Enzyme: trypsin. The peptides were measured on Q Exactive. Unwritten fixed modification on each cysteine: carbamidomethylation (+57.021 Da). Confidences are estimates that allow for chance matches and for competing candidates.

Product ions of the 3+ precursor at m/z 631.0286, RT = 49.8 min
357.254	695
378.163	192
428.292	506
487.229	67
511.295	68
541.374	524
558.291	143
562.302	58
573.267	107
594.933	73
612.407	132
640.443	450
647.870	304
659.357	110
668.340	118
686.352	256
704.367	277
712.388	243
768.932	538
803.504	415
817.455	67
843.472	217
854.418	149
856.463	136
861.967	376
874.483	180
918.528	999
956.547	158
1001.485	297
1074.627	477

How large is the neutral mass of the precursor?
Taking the proton mass 1.00728 off the m/z and then multiplying by 3 gives 1890.064 Da.

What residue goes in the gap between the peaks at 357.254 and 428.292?
Spacing 71.038 -> alanine (A), residue mass 71.037.

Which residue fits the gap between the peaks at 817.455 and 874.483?
Observed difference: 57.028. Matching residue: glycine (G). Residue mass: 57.021.

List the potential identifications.
QDLFSLLGVDYVIAPLK (very high)

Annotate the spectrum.
918.528 = y8, 357.254 = y3, 541.374 = y5, 428.292 = y4, 1074.627 = y10, 640.443 = y6, 803.504 = y7, 704.367 = b6, 686.352 = b6-H2O, 874.483 = b8, 856.463 = b8-H2O, 573.267 = b5-H2O, 487.229 = b4-NH3, 817.455 = b7

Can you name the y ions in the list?
y3, y4, y5, y6, y7, y8 and y10.

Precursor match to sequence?
The error is +7.2 ppm, given a calculated m/z of 631.0240.